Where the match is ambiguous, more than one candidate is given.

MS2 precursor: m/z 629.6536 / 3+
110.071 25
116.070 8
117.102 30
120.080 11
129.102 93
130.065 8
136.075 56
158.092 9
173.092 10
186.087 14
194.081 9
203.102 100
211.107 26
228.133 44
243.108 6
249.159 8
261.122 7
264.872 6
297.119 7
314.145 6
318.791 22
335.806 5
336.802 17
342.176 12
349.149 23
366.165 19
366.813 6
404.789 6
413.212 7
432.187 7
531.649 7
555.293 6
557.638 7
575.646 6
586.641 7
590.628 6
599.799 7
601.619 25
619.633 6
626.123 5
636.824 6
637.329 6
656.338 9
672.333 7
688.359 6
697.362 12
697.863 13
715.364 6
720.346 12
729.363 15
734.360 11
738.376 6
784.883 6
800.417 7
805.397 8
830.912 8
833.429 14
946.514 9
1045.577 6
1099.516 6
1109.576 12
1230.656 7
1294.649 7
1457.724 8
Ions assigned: 203.102 y2 +PS; 366.165 y3 +Y; 1099.516 y9; 599.799 y10 2+ +V; 656.338 y11 2+ +I; 228.133 b2 +VQ; 342.176 b3 +N; 413.212 b4 +A; 1294.649 y11-NH3; 211.107 b2-NH3; 672.333 b6-NH3; 314.145 QNA internal; 349.149 NAY internal; 136.075 Imm-Y
Proposed peptide: VQNAYIVSRQM(+15.99)SKYPS
Match probability: 0.99
Mods: oxidation on M11
Molecular formula: C82H131N23O26S
Precursor mass error: +1.8 ppm
Matched intensity: 36%
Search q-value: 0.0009

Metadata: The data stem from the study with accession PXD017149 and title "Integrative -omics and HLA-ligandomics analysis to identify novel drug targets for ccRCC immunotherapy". The biological material was derived from Homo sapiens. Sample details: material: tumor tissue; clinical group: clear cell renal cell carcinoma; extract: HLA class II peptides (Tü39 and L243 immunoprecipitation). Enzyme field: none; sample not digested. Tandem mass spectra were obtained on LTQ Orbitrap by means of HCD fragmentation.